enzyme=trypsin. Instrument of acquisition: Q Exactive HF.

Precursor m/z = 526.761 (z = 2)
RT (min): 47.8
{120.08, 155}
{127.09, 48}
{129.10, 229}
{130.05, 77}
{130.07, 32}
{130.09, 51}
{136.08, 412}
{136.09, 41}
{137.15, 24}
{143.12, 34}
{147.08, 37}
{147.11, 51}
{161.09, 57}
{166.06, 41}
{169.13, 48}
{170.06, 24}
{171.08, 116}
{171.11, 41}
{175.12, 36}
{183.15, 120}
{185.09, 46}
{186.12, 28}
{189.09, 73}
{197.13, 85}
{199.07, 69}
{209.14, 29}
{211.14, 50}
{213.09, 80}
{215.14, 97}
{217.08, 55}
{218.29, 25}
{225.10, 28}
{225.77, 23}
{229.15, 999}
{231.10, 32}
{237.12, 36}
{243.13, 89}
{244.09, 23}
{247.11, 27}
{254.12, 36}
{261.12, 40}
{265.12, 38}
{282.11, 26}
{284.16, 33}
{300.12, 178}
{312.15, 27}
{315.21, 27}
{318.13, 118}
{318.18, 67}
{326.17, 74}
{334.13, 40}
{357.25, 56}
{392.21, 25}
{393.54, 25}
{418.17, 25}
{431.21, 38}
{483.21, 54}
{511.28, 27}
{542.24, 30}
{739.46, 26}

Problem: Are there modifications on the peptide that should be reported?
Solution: No modifications to list.

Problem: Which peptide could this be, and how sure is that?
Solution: TSEIETYPL - 98%

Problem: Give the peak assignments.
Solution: immonium Y 136.08 | a2 161.09 | b2-18 171.08 | b2 189.09 | internal-SE-18 199.07 | y2-18 211.14 | internal-ET-18 213.09 | internal-EI-28 215.14 | internal-SE 217.08 | y2 229.15 | internal-ET 231.10 | internal-TY-28 237.12 | internal-EI 243.13 | internal-TY-18 247.11 | internal-YP 261.12 | internal-TY 265.12 | b3-18 300.12 | b3 318.13 | y3 392.21 | b4 431.21 | b5-18 542.24

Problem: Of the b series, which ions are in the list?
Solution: b2, b3 and b4.

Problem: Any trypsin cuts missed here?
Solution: Zero missed sites.

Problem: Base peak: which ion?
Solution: That's y2 at m/z 229.15, in other words the last 2 residues (PL), charge 1+.

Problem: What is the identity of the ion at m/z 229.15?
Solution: For m/z 229.15, the assignment is y2: the last 2 residues (PL), charge 1+.